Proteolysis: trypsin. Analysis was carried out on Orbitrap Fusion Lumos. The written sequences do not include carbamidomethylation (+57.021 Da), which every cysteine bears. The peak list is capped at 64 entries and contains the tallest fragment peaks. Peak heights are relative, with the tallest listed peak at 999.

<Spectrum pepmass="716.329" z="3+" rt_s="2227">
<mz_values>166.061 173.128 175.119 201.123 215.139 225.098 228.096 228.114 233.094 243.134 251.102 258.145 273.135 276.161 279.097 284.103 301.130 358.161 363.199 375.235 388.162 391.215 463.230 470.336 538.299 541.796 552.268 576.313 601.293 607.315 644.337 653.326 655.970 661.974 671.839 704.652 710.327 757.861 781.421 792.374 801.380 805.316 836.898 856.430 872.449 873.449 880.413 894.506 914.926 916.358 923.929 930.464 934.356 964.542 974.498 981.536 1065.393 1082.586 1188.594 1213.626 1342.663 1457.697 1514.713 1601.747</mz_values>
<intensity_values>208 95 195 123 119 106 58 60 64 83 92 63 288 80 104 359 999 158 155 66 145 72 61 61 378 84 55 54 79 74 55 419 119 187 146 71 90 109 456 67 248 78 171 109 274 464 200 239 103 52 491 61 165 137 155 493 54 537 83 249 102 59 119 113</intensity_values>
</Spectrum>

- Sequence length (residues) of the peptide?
  19 residues.

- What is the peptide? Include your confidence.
  YHSSAAGDEM[Oxidation]TSLKDYVTR
Est. probability: 0.99
Lower-ranked matches: none in contention

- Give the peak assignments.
  - 301.130: b2
- 1082.586: y9
- 981.536: y8
- 923.929: y17^2
- 781.421: y6
- 653.326: y5
- 538.299: y4
- 273.135: a2
- 801.380: y14^2
- 894.506: y7
- 880.413: y16^2
- 175.119: y1
- 661.974: y18^3
- 836.898: y15^2
- 388.162: b3
- 201.123: internal SL
- 1601.747: y14
- 225.098: internal HS
- 279.097: internal DY
- 914.926: y17-H2O^2
- 173.128: internal SL-CO
- 251.102: internal DY-CO
- 710.327: precursor-H2O^3
- 541.796: y9^2
- 391.215: y6^2
- 792.374: y14-H2O^2
- 375.235: y3
- 1065.393: b10